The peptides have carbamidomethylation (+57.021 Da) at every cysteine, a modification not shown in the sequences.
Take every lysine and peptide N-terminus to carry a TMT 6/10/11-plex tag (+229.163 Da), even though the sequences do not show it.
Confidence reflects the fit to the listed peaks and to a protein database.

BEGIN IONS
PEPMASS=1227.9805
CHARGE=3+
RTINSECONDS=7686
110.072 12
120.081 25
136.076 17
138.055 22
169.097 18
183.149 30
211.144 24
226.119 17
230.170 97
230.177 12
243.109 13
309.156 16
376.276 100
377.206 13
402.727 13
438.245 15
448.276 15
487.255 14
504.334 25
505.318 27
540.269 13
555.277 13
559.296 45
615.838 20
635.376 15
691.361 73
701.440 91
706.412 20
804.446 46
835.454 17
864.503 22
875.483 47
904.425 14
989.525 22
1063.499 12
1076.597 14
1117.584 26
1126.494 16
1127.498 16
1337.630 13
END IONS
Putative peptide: AFAGDIANQLATDAVQILGGNGFNTEYPVEK (90%)
Molecular formula: C159[13C]8H259N39[15N]2O52
Calculated monoisotopic mass: 3680.9092 Da
Precursor mass error: +2.8 ppm
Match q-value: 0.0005
Species: Homo sapiens
Neutral mass: 3680.920 Da
Peak assignments:
ion	m/z
y1	376.28
y2	505.32
y4	701.44
y5	864.50
b2	448.28
b5	691.36
b6	804.45
b7	875.48
b8	989.53
b9	1117.58
internal NQ	243.11
imm(F)	120.08
imm(Y)	136.08
intact tag	230.17

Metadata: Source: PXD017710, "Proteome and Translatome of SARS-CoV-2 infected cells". The sample comes from Homo sapiens. Sample details: run type: fraction series; material: cells; fraction: 6. Enzymatic digestion was performed using trypsin. MS instrument: Q Exactive HF | fragmentation: HCD.